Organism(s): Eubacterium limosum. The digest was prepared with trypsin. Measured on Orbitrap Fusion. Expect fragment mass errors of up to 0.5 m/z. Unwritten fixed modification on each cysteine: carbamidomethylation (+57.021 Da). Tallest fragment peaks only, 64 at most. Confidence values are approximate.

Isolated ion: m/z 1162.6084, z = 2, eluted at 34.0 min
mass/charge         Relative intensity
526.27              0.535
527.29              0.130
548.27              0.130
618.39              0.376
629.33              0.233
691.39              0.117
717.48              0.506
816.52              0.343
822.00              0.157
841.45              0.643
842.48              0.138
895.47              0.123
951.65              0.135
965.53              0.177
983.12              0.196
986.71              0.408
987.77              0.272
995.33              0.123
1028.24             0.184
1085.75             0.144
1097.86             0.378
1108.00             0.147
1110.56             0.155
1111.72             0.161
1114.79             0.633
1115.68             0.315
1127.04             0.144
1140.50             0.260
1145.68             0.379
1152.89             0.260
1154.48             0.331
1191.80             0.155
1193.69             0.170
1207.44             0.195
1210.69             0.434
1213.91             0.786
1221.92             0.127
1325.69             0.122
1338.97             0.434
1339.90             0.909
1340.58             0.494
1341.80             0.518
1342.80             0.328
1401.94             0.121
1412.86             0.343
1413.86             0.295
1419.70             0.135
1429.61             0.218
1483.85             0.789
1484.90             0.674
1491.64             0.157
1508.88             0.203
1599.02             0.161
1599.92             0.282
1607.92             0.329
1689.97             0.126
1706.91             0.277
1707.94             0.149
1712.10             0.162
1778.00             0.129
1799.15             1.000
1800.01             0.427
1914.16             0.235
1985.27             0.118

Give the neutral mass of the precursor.
The calculation (m/z − 1.00728) × 2 returns 2323.202 Da.

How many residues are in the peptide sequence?
The peptide is 24 residues long.

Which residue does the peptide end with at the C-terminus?
That is lysine (K).

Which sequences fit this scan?
PGANADSLDAAQVQGLVVAGELTK (99%)

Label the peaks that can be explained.
526.27 [b6], 527.29 [b6 M+1], 618.39 [y6], 717.48 [y7], 816.52 [y8], 841.45 [b9], 842.48 [b9 M+1], 895.47 [b10-NH3], 965.53 [b11-H2O], 986.71 [y10], 987.77 [y10 M+1], 1085.75 [y22++], 1111.72 [b12], 1114.79 [y11], 1115.68 [y11 M+1], 1154.48 [prec-NH3++], 1193.69 [b13-NH3], 1210.69 [b13], 1213.91 [y12], 1341.80 [y13], 1342.80 [y13 M+1], 1412.86 [y14], 1413.86 [y14 M+1], 1483.85 [y15], 1484.90 [y15 M+1], 1508.88 [b16], 1599.02 [y16], 1607.92 [b17], 1689.97 [b18-NH3], 1706.91 [b18], 1707.94 [b18 M+1], 1712.10 [y17], 1778.00 [b19], 1799.15 [y18], 1800.01 [y18 M+1], 1914.16 [y19], 1985.27 [y20]

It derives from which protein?
Phosphomethylpyrimidine synthase (B2M23_05585, A0AAC9QSP2), residues 230 to 253 (not unique: other genes encoding it, 1).